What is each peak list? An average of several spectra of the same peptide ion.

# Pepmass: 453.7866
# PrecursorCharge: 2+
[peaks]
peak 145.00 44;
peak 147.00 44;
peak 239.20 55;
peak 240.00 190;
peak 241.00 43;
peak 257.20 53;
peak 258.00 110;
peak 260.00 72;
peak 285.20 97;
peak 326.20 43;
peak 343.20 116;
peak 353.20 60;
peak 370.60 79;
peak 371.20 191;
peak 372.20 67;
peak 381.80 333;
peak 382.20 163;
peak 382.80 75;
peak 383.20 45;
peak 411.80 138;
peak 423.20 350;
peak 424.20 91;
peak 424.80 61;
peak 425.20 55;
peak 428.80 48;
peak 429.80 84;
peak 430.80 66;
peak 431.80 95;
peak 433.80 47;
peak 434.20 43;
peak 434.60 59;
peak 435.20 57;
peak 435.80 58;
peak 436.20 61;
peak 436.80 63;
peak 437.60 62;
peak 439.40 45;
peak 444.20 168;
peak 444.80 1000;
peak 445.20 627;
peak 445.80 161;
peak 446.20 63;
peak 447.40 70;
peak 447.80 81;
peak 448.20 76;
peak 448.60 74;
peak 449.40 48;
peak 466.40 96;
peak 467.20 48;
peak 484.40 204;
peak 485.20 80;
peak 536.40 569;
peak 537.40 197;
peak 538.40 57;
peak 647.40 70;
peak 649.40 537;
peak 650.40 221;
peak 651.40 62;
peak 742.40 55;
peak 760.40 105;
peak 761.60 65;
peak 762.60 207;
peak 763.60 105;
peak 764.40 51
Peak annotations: y1 +K 147.00, y3 +YL 423.20, y4 +L 536.40, y5 +I 649.40, y6 +L 762.60, y6++ 381.80, b2 +GS 145.00, b3 +L 258.00, b4 +I 371.20, b5 +L 484.40, b6 +Y 647.40, b7 +L 760.40, b3-H2O 240.00, b4-H2O 353.20, b5-H2O 466.40, b7-H2O 742.40, a4 343.20, precursor-H2O++ 444.80, b4 M+1 372.20, y3 M+1 424.20, b5 M+1 485.20, y4 M+1 537.40, y5 M+1 650.40, b7 M+1 761.60, y6 M+1 763.60
Call: GSLILYLK, probability 0.99
Modified residues: none
Bond coverage: 6 of 7
Order taken from the database: G1-S2

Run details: The specimen is from Danio rerio. The spectra were recorded with CID fragmentation. Fragments were measured at unit resolution, so match them within 0.5 m/z.